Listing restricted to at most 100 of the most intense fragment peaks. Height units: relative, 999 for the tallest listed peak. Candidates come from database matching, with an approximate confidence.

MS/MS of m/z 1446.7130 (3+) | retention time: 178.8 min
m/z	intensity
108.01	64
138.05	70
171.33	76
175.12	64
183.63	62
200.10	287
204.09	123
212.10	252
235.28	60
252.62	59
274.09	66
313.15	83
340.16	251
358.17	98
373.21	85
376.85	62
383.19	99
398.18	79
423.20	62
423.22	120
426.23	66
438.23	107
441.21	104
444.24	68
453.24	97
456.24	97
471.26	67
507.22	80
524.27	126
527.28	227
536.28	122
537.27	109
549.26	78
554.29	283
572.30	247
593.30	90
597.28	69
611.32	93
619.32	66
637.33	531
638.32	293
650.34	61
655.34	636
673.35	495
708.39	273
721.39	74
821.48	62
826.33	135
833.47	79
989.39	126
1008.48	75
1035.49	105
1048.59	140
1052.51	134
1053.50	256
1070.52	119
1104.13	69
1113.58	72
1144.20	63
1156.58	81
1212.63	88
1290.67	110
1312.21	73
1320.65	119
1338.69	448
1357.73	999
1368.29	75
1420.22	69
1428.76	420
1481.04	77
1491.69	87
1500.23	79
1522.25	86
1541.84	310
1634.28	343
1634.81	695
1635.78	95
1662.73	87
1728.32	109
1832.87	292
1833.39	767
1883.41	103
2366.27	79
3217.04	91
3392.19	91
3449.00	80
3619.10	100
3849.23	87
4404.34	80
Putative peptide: AQGTLTTPNWPESDYPPGISC[Carbamidomethyl]SWHIIAPPDQVIALTFEK as its M+1 isotope
How sure: strong
Modified residues: carbamidomethylation on C21; Intensity explained: 52%; Backbone bonds with an ion: 17 of 38; Protein: Procollagen C-endopeptidase enhancer 1 (PCOLCE, Q15113)
Labelled peaks:
y(3) 423.22
y(4) 524.27
y(6) 708.39
y(7) 821.48
y(9) 1048.59
y(12) 1357.73
y(13) 1428.76
y(14) 1541.84
y(20)^2 1156.58
y(24)^2 1338.69
y(25)^2 1420.22
y(29)^2 1634.28
y(32)^2 1832.87
y(33)^2 1883.41
b(2) 200.10
b(4) 358.17
b(5) 471.26
b(6) 572.30
b(7) 673.35
b(10) 1070.52
b(4)-H2O 340.16
b(5)-H2O 453.24
b(6)-H2O 554.29
b(7)-H2O 655.34
b(10)-H2O 1052.51
b(10)-NH3 1053.50
int(PN) 212.10
int(TPN) 313.15
int(GTLT) 373.21
int(PNW) 398.18
int(DQVI) 456.24
int(PPDQV) 537.27
int(PPDQVI) 650.34

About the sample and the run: Sample species: Homo sapiens. For digestion, trypsin was used. Peptides were fragmented with HCD.